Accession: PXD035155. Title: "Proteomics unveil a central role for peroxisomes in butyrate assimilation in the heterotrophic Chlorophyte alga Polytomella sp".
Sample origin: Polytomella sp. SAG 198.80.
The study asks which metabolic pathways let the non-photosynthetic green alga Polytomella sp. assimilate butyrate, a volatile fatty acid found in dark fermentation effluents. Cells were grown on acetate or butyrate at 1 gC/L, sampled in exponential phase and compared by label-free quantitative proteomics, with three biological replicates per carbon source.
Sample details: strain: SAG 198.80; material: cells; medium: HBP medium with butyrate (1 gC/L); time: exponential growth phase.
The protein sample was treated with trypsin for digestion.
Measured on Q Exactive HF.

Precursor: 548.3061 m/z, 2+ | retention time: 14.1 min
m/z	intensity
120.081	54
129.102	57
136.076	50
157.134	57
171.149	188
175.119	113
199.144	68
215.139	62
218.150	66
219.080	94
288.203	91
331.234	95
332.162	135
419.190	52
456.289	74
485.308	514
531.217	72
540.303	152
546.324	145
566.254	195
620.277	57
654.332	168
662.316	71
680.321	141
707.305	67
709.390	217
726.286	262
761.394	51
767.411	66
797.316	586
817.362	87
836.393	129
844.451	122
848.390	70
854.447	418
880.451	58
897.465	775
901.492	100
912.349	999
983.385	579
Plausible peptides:
1. VVTSYTNIAK (prob. 99%)
Modifications: none; Elemental formula: C49H82N12O16; Monoisotopic mass: 1094.5972 Da; Precursor mass error: +0.4 ppm; Bond coverage: 5 of 9; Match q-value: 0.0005; Residues the ladder does not order: T3-S4, T6-N7, A9-K10
Ions assigned:
120.081	54	n/a
129.102	57	y1-H2O
136.076	50	imm(Y)
157.134	57	n/a
171.149	188	a2
175.119	113	n/a
199.144	68	b2
215.139	62	n/a
218.150	66	y2
219.080	94	n/a
288.203	91	n/a
331.234	95	y3
332.162	135	n/a
419.190	52	n/a
456.289	74	n/a
485.308	514	n/a
531.217	72	n/a
540.303	152	n/a
546.324	145	y5
566.254	195	n/a
620.277	57	n/a
654.332	168	n/a
662.316	71	n/a
680.321	141	n/a
707.305	67	n/a
709.390	217	y6
726.286	262	n/a
761.394	51	n/a
767.411	66	n/a
797.316	586	n/a
817.362	87	n/a
836.393	129	n/a
844.451	122	n/a
848.390	70	n/a
854.447	418	n/a
880.451	58	n/a
897.465	775	y8
901.492	100	n/a
912.349	999	n/a
983.385	579	n/a